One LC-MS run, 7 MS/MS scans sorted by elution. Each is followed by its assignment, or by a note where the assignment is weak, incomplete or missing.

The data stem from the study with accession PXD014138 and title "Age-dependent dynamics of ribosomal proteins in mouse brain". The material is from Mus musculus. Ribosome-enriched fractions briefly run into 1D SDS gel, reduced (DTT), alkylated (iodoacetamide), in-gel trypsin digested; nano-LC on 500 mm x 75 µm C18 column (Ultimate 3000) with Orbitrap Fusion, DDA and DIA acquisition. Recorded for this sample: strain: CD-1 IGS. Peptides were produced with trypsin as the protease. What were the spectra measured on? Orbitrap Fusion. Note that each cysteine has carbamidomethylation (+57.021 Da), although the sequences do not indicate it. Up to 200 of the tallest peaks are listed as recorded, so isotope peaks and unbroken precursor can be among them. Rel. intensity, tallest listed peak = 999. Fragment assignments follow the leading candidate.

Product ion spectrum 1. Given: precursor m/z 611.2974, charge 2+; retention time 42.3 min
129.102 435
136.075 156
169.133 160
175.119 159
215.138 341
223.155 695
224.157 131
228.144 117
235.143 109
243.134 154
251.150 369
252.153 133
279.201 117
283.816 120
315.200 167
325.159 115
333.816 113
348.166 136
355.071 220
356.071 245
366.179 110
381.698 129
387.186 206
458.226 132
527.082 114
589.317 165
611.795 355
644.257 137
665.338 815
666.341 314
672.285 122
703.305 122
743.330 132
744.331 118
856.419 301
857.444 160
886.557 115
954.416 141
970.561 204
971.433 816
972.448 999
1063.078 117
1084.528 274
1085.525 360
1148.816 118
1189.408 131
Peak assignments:
m/z 175.119: y1
m/z 644.257: y6
m/z 743.330: y7
m/z 856.419: y8
m/z 971.433: y9
m/z 1084.528: y10
m/z 251.150: b2
m/z 366.179: b3
m/z 954.416: y9-NH3
m/z 348.166: b3-H2O
m/z 972.448: b9-H2O
m/z 223.155: a2
m/z 224.157: a2 isotope
m/z 252.153: b2 isotope
m/z 744.331: y7 isotope
m/z 1085.525: y10 isotope
Possible sequences:
- HIDLVEGD[Dehydrated]EGR | toss-up, 45%
- HIDLVEGDE[Dehydrated]GR | toss-up, 40%
- HIDLVE[Dehydrated]GDEGR | long shot, 5%
These differ only in where the modification sits.

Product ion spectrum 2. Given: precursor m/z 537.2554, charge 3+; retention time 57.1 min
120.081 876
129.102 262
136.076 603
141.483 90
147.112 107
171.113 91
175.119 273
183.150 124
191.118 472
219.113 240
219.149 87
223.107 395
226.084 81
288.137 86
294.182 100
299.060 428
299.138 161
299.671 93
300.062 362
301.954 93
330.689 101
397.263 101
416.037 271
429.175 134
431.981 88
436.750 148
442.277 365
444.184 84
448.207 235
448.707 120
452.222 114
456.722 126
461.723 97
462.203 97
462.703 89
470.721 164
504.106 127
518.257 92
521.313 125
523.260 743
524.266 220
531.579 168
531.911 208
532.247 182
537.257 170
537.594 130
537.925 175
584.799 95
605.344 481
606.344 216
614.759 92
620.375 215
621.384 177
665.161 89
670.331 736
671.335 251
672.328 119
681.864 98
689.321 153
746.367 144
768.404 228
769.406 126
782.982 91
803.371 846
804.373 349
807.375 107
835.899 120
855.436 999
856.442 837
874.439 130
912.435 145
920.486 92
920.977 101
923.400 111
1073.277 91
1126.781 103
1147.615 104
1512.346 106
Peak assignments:
m/z 175.119: y1
m/z 452.222: y3
m/z 523.260: y4
m/z 670.331: y5
m/z 807.375: y6
m/z 429.175: b3
m/z 689.321: b5
m/z 803.371: b6
m/z 470.721: b7++
m/z 923.400: b7-NH3
m/z 462.203: b7-NH3++
m/z 531.579: precursor-NH3+++
m/z 537.257: precursor+++
m/z 120.081: imm. F
m/z 136.076: imm. Y
m/z 462.703: b7-NH3++ isotope
m/z 524.266: y4 isotope
m/z 531.911: precursor-NH3+++ isotope
m/z 532.247: precursor-NH3+++ 2nd isotope
m/z 537.594: precursor+++ isotope
m/z 537.925: precursor+++ 2nd isotope
m/z 671.335: y5 isotope
m/z 804.373: b6 isotope
Possible sequences:
- [Formyl]-EDRFLNHFANYR | long shot, 35%

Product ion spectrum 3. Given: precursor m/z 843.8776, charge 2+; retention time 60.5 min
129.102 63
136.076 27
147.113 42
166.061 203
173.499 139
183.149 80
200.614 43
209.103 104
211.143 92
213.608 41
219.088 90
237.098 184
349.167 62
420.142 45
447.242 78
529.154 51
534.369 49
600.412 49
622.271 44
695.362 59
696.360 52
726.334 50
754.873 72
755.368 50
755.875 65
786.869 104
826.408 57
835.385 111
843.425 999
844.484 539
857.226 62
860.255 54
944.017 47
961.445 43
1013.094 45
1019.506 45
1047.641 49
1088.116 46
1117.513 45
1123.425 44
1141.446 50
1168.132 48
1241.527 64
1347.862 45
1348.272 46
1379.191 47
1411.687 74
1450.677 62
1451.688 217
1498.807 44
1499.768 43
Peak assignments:
m/z 147.113: y1
m/z 349.167: y3
m/z 1141.446: y9
m/z 1450.677: y12
m/z 166.061: b1
m/z 237.098: b2
m/z 447.242: b4
m/z 129.102: y1-H2O
m/z 1123.425: y9-H2O
m/z 219.088: b2-H2O
m/z 209.103: a2
Possible sequences:
- [Formyl]-HAPLVEFEEEESDK | long shot, 35%

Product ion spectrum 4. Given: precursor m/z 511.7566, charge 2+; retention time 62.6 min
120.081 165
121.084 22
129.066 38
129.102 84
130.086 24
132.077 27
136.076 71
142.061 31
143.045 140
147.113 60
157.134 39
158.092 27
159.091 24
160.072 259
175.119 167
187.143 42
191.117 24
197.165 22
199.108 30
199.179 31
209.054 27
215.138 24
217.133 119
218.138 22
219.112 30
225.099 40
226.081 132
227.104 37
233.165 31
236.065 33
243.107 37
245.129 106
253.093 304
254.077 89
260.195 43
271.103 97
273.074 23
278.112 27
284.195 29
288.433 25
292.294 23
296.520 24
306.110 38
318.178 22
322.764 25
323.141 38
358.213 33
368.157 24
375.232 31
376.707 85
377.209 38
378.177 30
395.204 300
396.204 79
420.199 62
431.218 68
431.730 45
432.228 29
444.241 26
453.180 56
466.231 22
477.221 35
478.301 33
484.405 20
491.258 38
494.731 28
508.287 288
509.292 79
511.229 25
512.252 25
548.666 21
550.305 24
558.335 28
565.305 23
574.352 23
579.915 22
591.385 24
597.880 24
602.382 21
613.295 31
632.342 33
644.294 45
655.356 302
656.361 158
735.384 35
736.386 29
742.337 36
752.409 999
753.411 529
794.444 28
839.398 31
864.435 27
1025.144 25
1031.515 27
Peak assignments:
m/z 175.119: y1
m/z 395.204: y3
m/z 508.287: y4
m/z 655.356: y5
m/z 752.409: y6
m/z 376.707: y6++
m/z 143.045: b1
m/z 271.103: b2
m/z 368.157: b3
m/z 158.092: y1-NH3
m/z 378.177: y3-NH3
m/z 491.258: y4-NH3
m/z 735.384: y6-NH3
m/z 253.093: b2-H2O
m/z 254.077: b2-NH3
m/z 243.107: a2
m/z 217.133: internal PF-CO
m/z 245.129: internal PF
m/z 358.213: internal PFL
m/z 120.081: imm. F
m/z 136.076: imm. Y
m/z 121.084: imm. F isotope
m/z 218.138: internal PF-CO isotope
m/z 377.209: y6++ isotope
m/z 396.204: y3 isotope
m/z 509.292: y4 isotope
m/z 656.361: y5 isotope
m/z 736.386: y6-NH3 isotope
m/z 753.411: y6 isotope
Possible sequences:
- [Formyl]-NQPFLGYR | very likely, 85%

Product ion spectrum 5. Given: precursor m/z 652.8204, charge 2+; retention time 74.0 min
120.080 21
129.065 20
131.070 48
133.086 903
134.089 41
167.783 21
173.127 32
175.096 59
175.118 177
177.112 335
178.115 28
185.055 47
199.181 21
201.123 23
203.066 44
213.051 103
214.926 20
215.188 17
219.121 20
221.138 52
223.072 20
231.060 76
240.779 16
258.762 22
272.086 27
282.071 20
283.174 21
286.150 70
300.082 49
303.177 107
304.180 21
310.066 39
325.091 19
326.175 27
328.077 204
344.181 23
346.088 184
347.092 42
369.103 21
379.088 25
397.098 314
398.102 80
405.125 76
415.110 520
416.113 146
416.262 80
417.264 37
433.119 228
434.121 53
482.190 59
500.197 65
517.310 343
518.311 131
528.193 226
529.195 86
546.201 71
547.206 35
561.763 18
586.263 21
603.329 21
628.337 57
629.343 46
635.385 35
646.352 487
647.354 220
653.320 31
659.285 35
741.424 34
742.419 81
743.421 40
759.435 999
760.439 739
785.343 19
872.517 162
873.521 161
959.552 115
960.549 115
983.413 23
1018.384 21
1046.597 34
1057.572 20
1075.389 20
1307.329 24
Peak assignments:
m/z 175.118: y1
m/z 303.177: y2
m/z 416.262: y3
m/z 517.310: y4
m/z 646.352: y5
m/z 759.435: y6
m/z 872.517: y7
m/z 959.552: y8
m/z 231.060: b2
m/z 346.088: b3
m/z 433.119: b4
m/z 546.201: b5
m/z 659.285: b6
m/z 286.150: y2-NH3
m/z 628.337: y5-H2O
m/z 741.424: y6-H2O
m/z 213.051: b2-H2O
m/z 328.077: b3-H2O
m/z 415.110: b4-H2O
m/z 528.193: b5-H2O
m/z 203.066: a2
m/z 405.125: a4
m/z 173.127: internal SI-CO
m/z 201.123: internal SI
m/z 344.181: internal LET
m/z 304.180: y2 isotope
m/z 347.092: b3 isotope
m/z 416.113: b4-H2O isotope
m/z 417.264: y3 isotope
m/z 434.121: b4 isotope
m/z 518.311: y4 isotope
m/z 529.195: b5-H2O isotope
m/z 547.206: b5 isotope
m/z 629.343: y5-H2O isotope
m/z 647.354: y5 isotope
m/z 760.439: y6 isotope
m/z 873.521: y7 isotope
m/z 960.549: y8 isotope
Possible sequences:
- [Formyl]-DSDSILETLQR | very likely, 85%

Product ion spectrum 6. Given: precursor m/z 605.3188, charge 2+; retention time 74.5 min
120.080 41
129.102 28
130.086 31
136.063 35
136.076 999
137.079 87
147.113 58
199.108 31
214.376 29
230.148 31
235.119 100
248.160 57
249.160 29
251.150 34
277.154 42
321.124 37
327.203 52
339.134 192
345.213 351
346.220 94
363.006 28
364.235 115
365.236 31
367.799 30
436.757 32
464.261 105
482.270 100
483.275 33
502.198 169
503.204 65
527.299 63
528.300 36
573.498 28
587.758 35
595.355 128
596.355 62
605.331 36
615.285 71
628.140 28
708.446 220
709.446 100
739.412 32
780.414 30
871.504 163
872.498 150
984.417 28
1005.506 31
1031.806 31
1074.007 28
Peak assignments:
m/z 147.113: y1
m/z 248.160: y2
m/z 345.213: y3
m/z 482.270: y4
m/z 595.355: y5
m/z 708.446: y6
m/z 871.504: y7
m/z 339.134: b2
m/z 502.198: b3
m/z 615.285: b4
m/z 129.102: y1-H2O
m/z 130.086: y1-NH3
m/z 230.148: y2-H2O
m/z 327.203: y3-H2O
m/z 464.261: y4-H2O
m/z 321.124: b2-H2O
m/z 199.108: internal PT
m/z 235.119: internal HP
m/z 249.160: internal YL-CO
m/z 251.150: internal IH
m/z 277.154: internal YL
m/z 364.235: internal LIH
m/z 527.299: internal YLIH
m/z 120.080: imm. F
m/z 136.076: imm. Y
m/z 137.079: imm. Y isotope
m/z 346.220: y3 isotope
m/z 365.236: internal LIH isotope
m/z 483.275: y4 isotope
m/z 503.204: b3 isotope
m/z 528.300: internal YLIH isotope
m/z 596.355: y5 isotope
m/z 709.446: y6 isotope
Possible sequences:
- [Formyl]-FYYLIHPTK | very likely, 90%

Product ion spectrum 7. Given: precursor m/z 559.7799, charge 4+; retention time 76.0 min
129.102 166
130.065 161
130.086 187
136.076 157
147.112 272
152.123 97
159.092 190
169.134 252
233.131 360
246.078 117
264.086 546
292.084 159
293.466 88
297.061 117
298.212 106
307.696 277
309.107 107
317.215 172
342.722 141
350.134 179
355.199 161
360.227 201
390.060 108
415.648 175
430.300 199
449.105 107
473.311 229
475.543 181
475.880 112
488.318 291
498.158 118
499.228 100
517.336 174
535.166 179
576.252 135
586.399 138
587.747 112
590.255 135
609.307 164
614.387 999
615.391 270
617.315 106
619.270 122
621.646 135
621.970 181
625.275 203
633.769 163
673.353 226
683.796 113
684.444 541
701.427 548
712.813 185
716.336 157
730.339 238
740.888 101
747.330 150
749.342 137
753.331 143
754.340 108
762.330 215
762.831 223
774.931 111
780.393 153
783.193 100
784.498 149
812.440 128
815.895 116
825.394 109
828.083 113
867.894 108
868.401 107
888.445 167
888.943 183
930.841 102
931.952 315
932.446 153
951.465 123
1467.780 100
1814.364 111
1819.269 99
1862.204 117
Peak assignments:
m/z 147.112: y1
m/z 317.215: y3
m/z 430.300: y4
m/z 517.336: y5
m/z 614.387: y6
m/z 307.696: y6++
m/z 784.498: y8
m/z 780.393: y14++
m/z 888.445: y16++
m/z 931.952: y17++
m/z 621.646: y17+++
m/z 590.255: b10++
m/z 633.769: b11++
m/z 762.330: b13++
m/z 129.102: y1-H2O
m/z 130.086: y1-NH3
m/z 753.331: b13-H2O++
m/z 233.131: a2
m/z 355.199: internal AVPS
m/z 159.092: imm. W
m/z 615.391: y6 isotope
m/z 762.831: b13++ isotope
m/z 888.943: y16++ isotope
m/z 932.446: y17++ isotope
Possible sequences:
- M[Oxidation]LISSEDVLHSWAVPSLGLK and a calcium ion in place of two protons (+37.947 Da), position not fixed by the fragments | very likely, 90%